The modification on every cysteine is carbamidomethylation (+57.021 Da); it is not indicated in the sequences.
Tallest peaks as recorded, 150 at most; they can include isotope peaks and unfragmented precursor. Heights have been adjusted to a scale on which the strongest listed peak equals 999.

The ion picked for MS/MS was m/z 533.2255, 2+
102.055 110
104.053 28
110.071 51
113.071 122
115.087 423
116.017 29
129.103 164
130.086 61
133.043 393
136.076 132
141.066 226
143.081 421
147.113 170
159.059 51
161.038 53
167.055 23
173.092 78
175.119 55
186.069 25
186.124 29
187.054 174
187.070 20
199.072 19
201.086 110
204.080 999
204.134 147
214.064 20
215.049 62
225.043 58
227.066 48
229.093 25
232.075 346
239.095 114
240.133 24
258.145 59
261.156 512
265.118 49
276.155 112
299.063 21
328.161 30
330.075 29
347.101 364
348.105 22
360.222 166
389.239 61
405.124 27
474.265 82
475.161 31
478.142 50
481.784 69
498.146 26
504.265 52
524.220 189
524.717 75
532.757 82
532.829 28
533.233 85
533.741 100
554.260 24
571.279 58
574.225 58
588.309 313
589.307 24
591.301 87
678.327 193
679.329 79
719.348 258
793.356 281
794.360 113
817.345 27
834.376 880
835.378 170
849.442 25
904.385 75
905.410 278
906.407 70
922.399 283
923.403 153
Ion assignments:
104.053,imm M
129.103,y1-H2O
130.086,y1-NH3
133.043,a1
147.113,y1
186.124,y2-H2O
187.070,AD internal
204.080,a2
204.134,y2
214.064,b2-H2O
229.093,NN internal
232.075,b2
261.156,y3
328.161,NNV internal
347.101,b3
348.105,b3 M+1
360.222,y4
474.265,y5
475.161,DMNN internal
478.142,b4
524.220,prec-H2O^2
524.717,prec-H2O^2 M+1
571.279,y6-NH3
588.309,y6
719.348,y7
817.345,y8-NH3
834.376,y8
835.378,y8 M+1
905.410,y9
906.407,y9 M+1
Putative IDs:
1. CADMNNVGGK (secure, 99%)
Modified residues: only the fixed ones | Elemental formula: C40H68N14O16S2 | Calculated mass: 1064.4379 Da | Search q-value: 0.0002 | Stretches of unproven order: none
Likely co-fragmented peptide: AAEDSSDIEK (2+, m/z 532.74): b2 143.081, y2 276.155, y3 389.239, y4 504.265, y5 591.301, y6 678.327, y7 793.356, y8 922.399

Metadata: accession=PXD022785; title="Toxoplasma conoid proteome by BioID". The sample was sourced from Toxoplasma gondii RH. The study sought to identify conoid-associated proteins in Toxoplasma gondii tachyzoites by proximity biotinylation (BioID). Three apical bait proteins (SAS6L, RNG2, MORN3) were fused to the biotin ligase BirA*, and streptavidin-enriched proteins were compared with those from the untagged parental line by label-free spectral counting. Conditions of this sample: strain: RH Δku80 TATi; material: tachyzoites; treatment: biotin; dose: 150 µM; time: 24 h; medium: ED1 medium in human foreskin fibroblasts; extract: streptavidin pulldown. Protease: trypsin. MS used: Q Exactive.